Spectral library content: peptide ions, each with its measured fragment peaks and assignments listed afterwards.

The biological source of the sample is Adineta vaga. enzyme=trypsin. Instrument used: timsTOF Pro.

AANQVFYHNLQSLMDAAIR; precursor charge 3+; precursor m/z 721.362
(359.242, 132) (y3)
(385.182, 156) (b4)
(430.273, 93) (y4)
(448.203, 105)
(467.222, 145) (b5-17)
(484.251, 268) (b5)
(523.248, 94) (b9(2+))
(534.263, 83)
(545.303, 550) (y5)
(549.267, 80)
(558.779, 90)
(565.793, 113)
(572.781, 94)
(579.789, 105) (b10(2+))
(634.862, 131)
(644.325, 98)
(648.340, 86)
(649.332, 113)
(662.985, 79)
(668.328, 104)
(671.348, 83)
(674.009, 146) (y17(3+))
(676.348, 999) (y6)
(678.331, 122) (b12-18(2+))
(683.706, 98)
(684.855, 373) (y12(2+))
(685.368, 138)
(687.334, 120) (b12(2+))
(700.331, 102)
(715.348, 88)
(715.691, 105) (precursor-17(3+))
(716.372, 102)
(726.353, 85)
(766.398, 278) (y13(2+))
(766.881, 99)
(775.380, 114)
(789.432, 156) (y7)
(790.926, 103)
(817.407, 90)
(831.414, 94) (y14-17(2+))
(831.918, 118) (y14-17(2+) M+1)
(839.300, 84)
(839.924, 386) (y14(2+))
(840.426, 674) (y14(2+) M+1)
(876.463, 641) (y8)
(881.443, 110)
(889.455, 406) (y15(2+))
(899.455, 109)
(904.513, 162)
(913.485, 86)
(914.440, 90)
(915.427, 119)
(948.520, 91)
(953.479, 86) (y16(2+))
(953.984, 290)
(957.504, 86)
(960.543, 87)
(962.558, 93)
(976.000, 82)
(1002.996, 81)
(1004.519, 288) (y9)
(1011.009, 247)
(1045.472, 93) (b9)
(1158.578, 140) (b10)
Assignment confidence: firm

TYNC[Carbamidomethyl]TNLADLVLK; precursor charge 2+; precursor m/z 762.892
(237.123, 635) (a2)
(260.196, 71) (y2)
(265.119, 247) (b2)
(275.081, 170) (int(NC[Carbamidomethyl]))
(278.112, 70) (int(YN))
(359.269, 156) (y3)
(362.139, 66) (b3-17)
(376.130, 99) (int(NC[Carbamidomethyl]T))
(379.163, 243) (b3)
(400.224, 62)
(453.270, 79)
(472.164, 80)
(472.351, 263) (y4)
(490.175, 80) (int(NC[Carbamidomethyl]TN))
(515.246, 67)
(519.309, 69)
(527.284, 58)
(531.220, 103)
(539.193, 183) (b4)
(549.233, 129)
(574.319, 61)
(576.326, 154)
(576.829, 164)
(587.379, 405) (y5)
(603.254, 138)
(621.829, 73) (y11-18(2+))
(626.361, 85)
(630.837, 227) (y11(2+))
(641.887, 447)
(658.414, 999) (y6)
(705.937, 84)
(709.375, 121)
(727.399, 79)
(729.456, 65)
(737.257, 92) (b6-17)
(749.289, 56)
(753.874, 77)
(754.280, 78) (b6)
(754.380, 214) (precursor-17(2+))
(771.499, 534) (y7)
(780.492, 92)
(781.485, 79)
(789.325, 84)
(830.503, 60)
(831.504, 61)
(849.359, 65) (b7-18)
(851.338, 101)
(867.362, 85) (b7)
(885.545, 744) (y8)
(959.533, 162)
(985.455, 64)
(986.589, 913) (y9)
(987.513, 56)
(1002.478, 65)
(1053.432, 72) (b9)
(1072.627, 143)
(1146.620, 441) (y10)
(1157.593, 68)
(1243.626, 84) (y11-17)
(1260.659, 274) (y11)
(1261.665, 351) (y11 M+1)
(1269.616, 56)
(1282.764, 210)
(1435.709, 71)
Assignment confidence: firm

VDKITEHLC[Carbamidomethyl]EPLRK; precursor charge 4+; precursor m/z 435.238
(226.121, 305)
(316.699, 83)
(324.131, 91)
(350.148, 111) (int(TEH-18))
(368.158, 98) (int(TEH))
(368.674, 120)
(385.256, 202)
(399.274, 111) (y3-17)
(410.476, 110) (y13(4+))
(416.304, 214) (y3)
(419.229, 143)
(422.553, 92)
(447.221, 94)
(453.249, 262)
(458.255, 89) (y7(2+))
(463.244, 106)
(466.253, 142)
(481.245, 99) (int(ITEH))
(496.323, 161) (y4-17)
(503.940, 150)
(508.622, 84) (y12(3+))
(513.351, 748) (y4)
(518.277, 86) (y8-17(2+))
(526.793, 369) (y8(2+))
(527.288, 399)
(535.782, 109)
(540.222, 91) (int(EHLC[Carbamidomethyl]))
(546.961, 229) (y13(3+))
(554.236, 84)
(554.258, 121)
(554.762, 123)
(555.245, 117)
(579.283, 98)
(582.303, 171) (y9-18(2+))
(583.269, 113)
(584.318, 140)
(587.305, 106)
(589.772, 84)
(591.311, 123) (y9(2+))
(594.308, 99)
(600.846, 91)
(609.328, 91)
(611.340, 88)
(612.314, 93)
(625.329, 160)
(632.824, 144) (y10-18(2+))
(634.320, 168)
(635.338, 150)
(641.385, 142)
(641.835, 811) (y10(2+))
(642.389, 272) (y5)
(643.404, 169)
(647.320, 94)
(674.331, 121)
(686.379, 99) (b6)
(689.369, 255) (y11-18(2+))
(698.372, 232) (y11(2+))
(698.876, 267) (y11(2+) M+1)
(706.353, 125)
(788.408, 86)
(802.423, 999) (y6)
(806.424, 95)
(915.509, 414) (y7)
(917.511, 115)
Assignment confidence: firm